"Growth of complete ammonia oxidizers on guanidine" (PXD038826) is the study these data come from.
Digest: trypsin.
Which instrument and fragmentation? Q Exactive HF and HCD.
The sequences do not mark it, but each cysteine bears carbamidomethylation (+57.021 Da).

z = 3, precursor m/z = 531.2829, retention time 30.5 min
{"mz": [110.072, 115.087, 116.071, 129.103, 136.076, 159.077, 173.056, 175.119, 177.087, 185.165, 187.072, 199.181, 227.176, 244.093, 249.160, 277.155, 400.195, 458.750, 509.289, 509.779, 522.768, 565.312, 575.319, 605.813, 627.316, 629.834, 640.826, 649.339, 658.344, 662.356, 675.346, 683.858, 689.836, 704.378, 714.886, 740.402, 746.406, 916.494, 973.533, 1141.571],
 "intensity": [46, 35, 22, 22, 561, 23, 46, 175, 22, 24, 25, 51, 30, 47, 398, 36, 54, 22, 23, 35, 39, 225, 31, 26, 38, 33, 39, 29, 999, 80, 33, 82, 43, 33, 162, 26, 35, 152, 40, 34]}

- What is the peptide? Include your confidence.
  YIGEGRPMITGLER
Confidence: near certain

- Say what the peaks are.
  136.076 is immonium Y; 159.077 is internal TG; 175.119 is y1; 187.072 is internal GE; 244.093 is internal GEG; 249.160 is a2; 277.155 is b2; 400.195 is internal GEGR; 458.750 is y8^2+; 565.312 is y10^2+; 575.319 is y5; 629.834 is y11^2+; 649.339 is y12-18^2+; 658.344 is y12^2+; 714.886 is y13^2+; 916.494 is y8

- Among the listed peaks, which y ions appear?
  y1, y5, y8, y10, y11, y12 and y13.

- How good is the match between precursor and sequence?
  Against the calculated m/z of 531.2802, the error is +5.1 ppm.

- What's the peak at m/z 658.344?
  m/z: 658.344 | Ion: y12^2+ | Description: the last 12 residues (GEGRPMITGLER), charge 2+